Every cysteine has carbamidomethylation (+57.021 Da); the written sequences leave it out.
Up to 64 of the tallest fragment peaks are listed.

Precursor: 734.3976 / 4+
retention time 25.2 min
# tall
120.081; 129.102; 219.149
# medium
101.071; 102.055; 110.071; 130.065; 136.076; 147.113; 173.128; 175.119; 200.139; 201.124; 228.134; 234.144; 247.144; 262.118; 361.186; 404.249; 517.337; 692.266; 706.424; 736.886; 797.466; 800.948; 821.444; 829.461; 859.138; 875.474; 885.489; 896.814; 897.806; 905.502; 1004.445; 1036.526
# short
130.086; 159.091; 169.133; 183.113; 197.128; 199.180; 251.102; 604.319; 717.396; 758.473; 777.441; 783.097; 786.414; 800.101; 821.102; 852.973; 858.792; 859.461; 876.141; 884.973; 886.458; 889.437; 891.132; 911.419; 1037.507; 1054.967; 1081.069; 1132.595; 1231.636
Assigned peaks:
ion	m/z
immonium Q	101.071
immonium E	102.055
immonium F	120.081
y1-H2O	129.102
y1-NH3	130.086
y1	147.113
internal-PV-CO	169.133
internal-LS-CO	173.128
internal-LS-H2O	183.113
internal-PV	197.128
internal-NL-CO	200.139
internal-LS	201.124
a2	219.149
internal-NL	228.134
y2	234.144
b2	247.144
internal-FN	262.118
b3	361.186
y4	404.249
y5	517.337
y7	758.473
y15-CH4SO²⁺	797.466
y14²⁺	800.948
y22³⁺	821.102
b15-NH3²⁺	821.444
y15²⁺	829.461
y23³⁺	858.792
y16-NH3²⁺	884.973
b8	889.437
y24³⁺	896.814
y8	905.502
y19²⁺	1081.069
Candidates:
#1 VFNLDGKDFLQGPVKEELM(ox)QLLGLSK [0.99]
Elemental formula: C133H216N32O40S
Precursor error: +1.4 ppm
Share of listed intensity explained: 67%
Bonds covered: 13 of 25
Species: Homo sapiens
Neutral mass: 2933.561 Da
Order not shown by the fragments: V1-F2, D5-K7, F9-Q11, P13-L18, Q20-L21, G23-L24

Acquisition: Species sampled: Homo sapiens. Protein digestion was performed with trypsin. Which fragmentation method? HCD.